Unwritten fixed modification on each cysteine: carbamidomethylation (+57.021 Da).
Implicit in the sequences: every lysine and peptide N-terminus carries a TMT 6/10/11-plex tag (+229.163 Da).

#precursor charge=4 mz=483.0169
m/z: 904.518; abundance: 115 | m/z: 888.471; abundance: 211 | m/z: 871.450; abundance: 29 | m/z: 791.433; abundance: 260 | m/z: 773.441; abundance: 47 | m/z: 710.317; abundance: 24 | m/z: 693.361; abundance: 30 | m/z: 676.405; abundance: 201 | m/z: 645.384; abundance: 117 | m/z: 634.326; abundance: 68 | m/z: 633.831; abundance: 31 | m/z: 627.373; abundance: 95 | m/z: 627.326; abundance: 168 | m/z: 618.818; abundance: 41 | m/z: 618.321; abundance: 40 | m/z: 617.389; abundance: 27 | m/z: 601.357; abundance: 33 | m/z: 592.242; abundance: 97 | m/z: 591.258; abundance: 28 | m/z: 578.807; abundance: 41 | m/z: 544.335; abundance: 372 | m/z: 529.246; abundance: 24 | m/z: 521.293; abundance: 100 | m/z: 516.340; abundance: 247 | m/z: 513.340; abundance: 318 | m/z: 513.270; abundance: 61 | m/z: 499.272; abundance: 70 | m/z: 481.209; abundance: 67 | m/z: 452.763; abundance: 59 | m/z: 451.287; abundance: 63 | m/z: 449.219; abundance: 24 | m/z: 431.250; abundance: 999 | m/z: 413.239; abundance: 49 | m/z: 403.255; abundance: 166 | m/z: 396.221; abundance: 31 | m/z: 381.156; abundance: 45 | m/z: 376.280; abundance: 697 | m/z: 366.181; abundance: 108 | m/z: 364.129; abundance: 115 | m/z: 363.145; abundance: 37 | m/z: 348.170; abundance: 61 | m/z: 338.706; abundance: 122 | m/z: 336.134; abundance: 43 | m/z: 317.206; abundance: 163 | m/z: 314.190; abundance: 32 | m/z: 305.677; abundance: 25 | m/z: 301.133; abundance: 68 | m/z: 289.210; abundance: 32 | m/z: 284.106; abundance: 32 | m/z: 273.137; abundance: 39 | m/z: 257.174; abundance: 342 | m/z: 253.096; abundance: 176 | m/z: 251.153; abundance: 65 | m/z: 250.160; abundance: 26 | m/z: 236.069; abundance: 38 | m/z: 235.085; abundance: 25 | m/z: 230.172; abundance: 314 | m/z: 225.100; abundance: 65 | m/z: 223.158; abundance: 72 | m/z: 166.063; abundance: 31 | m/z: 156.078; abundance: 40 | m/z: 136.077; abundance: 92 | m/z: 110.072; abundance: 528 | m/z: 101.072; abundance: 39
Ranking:
- SNLTQDHLDYHK - very strong
Molecular formula: C79[13C]8H135N21[15N]2O26 | Calculated monoisotopic mass: 1928.0158 Da | Mass error: +11.8 ppm | Share of listed intensity explained: 89% | Backbone bonds with an ion: 11 of 11 | Species: Desulfitobacterium hafniense | Measured neutral mass: 1928.038 Da | Peptide ends: one end was not made by the enzyme
Identified fragments:
101.072 imm Q
110.072 imm H
136.077 imm Y
223.158 HL-CO internal
225.100 DH-CO internal
230.172 cleaved tag
251.153 HL internal
253.096 DH internal
257.174 y2++
273.137 YH-CO internal
289.210 a1
301.133 YH internal
317.206 b1
338.706 y3++
366.181 DHL internal
376.280 y1
381.156 QDH internal
396.221 y4++
403.255 a2
413.239 b2-H2O
431.250 b2
452.763 y5++
481.209 DHLD internal
513.270 b7++
513.340 y2
516.340 a3
521.293 y6++
529.246 HLDY internal
544.335 b3
578.807 y7++
617.389 a4
618.321 b9-H2O++
618.818 b9-NH3++
627.326 b9++
627.373 b4-H2O
633.831 y8-H2O++
634.326 y8-NH3++
645.384 b4
676.405 y3
693.361 y9++
773.441 b5
791.433 y4
871.450 b6-NH3
888.471 b6
904.518 y5

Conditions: Organism: Desulfitobacterium hafniense DCB-2. Conditions of this sample: strain: DCB-2; material: cells; extract: OFF-Gel peptide fraction; fraction: 08. Digestion enzyme: trypsin. Mass spectrometer Orbitrap Fusion Lumos, fragmentation HCD.